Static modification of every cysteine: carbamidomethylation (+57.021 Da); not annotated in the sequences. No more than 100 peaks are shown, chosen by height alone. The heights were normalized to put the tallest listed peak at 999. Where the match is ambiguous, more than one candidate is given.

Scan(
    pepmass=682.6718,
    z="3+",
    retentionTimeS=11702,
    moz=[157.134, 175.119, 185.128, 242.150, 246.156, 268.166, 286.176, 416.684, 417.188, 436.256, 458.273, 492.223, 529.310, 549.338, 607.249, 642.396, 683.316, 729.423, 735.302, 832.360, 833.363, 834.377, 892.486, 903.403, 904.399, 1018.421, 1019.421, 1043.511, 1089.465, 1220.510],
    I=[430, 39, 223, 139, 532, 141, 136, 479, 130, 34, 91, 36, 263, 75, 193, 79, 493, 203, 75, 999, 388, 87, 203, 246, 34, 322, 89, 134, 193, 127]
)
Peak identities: y1 175.119, y2 246.156, y4 492.223, y5 607.249, y6 735.302, y7 832.360, y7++ 416.684, y8 903.403, y9 1018.421, y10 1089.465, y11 1220.510, b2 185.128, b3 286.176, b3-H2O 268.166, a2 157.134, internal-LQ 242.150, y7++ 13C 417.188, y7 13C 833.363, y8 13C 904.399, y9 13C 1019.421
Potential peptides:
1. AITISVLQMADAPQDMDAR (confidence 99%)
Chemical formula: C85H144N24O30S2
Theoretical neutral mass: 2044.9922 Da
Error: +0.7 ppm
Explained intensity: 75%
Neutral mass: 2044.994 Da
Stretches of unproven order: A1-I2, I4-Q8, M16-D17
Probably mixed in: NEMGGKVDLVIYSLASPVR [z=3] - y4 458.273, y5 529.310, y6 642.396, y7 729.423, y8 892.486, b10 1043.511

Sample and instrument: The sample comes from Pseudomonas putida KT2440. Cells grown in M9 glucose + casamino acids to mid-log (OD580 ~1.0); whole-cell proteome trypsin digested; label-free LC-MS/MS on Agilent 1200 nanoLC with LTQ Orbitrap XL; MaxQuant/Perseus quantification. Proteins were digested with trypsin. Instrument = LTQ Orbitrap XL.